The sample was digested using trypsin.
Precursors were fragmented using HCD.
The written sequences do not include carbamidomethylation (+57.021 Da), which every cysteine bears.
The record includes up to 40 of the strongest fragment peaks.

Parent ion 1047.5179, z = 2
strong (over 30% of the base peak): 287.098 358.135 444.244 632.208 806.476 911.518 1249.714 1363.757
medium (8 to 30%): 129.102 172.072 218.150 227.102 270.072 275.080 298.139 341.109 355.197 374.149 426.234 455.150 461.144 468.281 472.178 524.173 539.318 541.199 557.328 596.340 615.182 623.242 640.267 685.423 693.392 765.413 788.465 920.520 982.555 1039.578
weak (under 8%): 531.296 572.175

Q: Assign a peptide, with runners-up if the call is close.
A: (+43.01)-QDANCVNPLGAPEKLPEAK (firm, 99%)

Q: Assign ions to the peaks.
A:
129.102	y1-H2O
172.072	b1
218.150	y2
227.102	int PE
270.072	b2-NH3
275.080	int NC
287.098	b2
298.139	int APE
341.109	b3-NH3
355.197	int PEK
358.135	b3
374.149	int NCV
426.234	y4-H2O
444.244	y4
455.150	b4-NH3
461.144	int DANC
468.281	int PEKL
472.178	b4
539.318	y5-H2O
557.328	y5
615.182	b5-NH3
632.208	b5
685.423	y6
911.518	y8
982.555	y9
1039.578	y10
1249.714	y12
1363.757	y13